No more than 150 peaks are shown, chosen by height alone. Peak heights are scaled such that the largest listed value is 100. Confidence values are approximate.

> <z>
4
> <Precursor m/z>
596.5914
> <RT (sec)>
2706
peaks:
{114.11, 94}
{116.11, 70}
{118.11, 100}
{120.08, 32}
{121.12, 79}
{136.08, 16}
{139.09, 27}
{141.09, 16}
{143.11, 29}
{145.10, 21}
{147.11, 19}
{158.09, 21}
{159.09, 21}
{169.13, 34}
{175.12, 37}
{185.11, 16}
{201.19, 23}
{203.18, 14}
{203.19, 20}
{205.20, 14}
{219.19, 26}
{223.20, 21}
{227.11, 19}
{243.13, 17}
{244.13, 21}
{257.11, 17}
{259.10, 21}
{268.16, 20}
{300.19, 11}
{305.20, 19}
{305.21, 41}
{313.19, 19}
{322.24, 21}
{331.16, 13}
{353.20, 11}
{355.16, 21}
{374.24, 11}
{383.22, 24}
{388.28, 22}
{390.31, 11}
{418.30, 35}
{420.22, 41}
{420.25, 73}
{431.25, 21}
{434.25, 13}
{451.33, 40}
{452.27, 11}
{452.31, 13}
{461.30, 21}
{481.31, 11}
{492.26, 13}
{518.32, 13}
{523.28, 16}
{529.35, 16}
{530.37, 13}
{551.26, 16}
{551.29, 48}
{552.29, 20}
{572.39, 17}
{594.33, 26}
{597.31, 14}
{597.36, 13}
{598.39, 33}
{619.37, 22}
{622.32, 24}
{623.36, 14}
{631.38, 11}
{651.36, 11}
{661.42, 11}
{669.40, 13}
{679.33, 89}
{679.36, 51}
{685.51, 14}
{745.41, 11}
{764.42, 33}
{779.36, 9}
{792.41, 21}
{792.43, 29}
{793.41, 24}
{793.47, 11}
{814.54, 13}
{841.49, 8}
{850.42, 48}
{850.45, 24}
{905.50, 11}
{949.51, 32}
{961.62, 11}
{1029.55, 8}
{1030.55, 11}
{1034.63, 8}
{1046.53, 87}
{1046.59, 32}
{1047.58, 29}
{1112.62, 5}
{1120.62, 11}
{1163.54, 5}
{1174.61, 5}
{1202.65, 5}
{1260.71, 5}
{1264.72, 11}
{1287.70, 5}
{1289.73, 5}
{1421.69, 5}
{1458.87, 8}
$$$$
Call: [+304.2054]-DMAGLLK[+304.2054]PVAC[+57.0215]TMLVR (almost certain)
Modifications: an iTRAQ 8-plex tag on the N-terminus, an iTRAQ 8-plex tag on K7 and carbamidomethylation on C11
Molecular formula: C90[13C]14H183N27[15N]2O27S3
Calculated mass: 2382.3411 Da
Mass error: -1.9 ppm
Backbone bonds with an ion: 12 of 15
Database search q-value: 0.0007
Source protein: pyruvate carboxylase (PC, A0ABI8ASF2)
Protein positions: 807-822
Fragment annotation:
tag reporter: 118.11
tag reporter: 114.11
b4: 679.33
y9: 1046.53
tag reporter: 121.12
b1: 420.25
tag reporter: 116.11
y7: 850.42
b2: 551.29
cleaved tag: 305.21
y1: 175.12
y8: 949.51
b14-H2O++: 1046.59
b5: 792.43
a3: 594.33
b3: 622.32
y5: 619.37
y1-NH3: 158.09
b2 13C: 552.29
a2: 523.28
y4: 518.32
b7++: 669.40
b6: 905.50

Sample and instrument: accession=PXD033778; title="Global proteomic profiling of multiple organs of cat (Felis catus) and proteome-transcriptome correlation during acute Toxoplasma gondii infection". Species sampled: Felis catus. Peptides were generated by digestion with trypsin. The peptides were measured on TripleTOF 5600.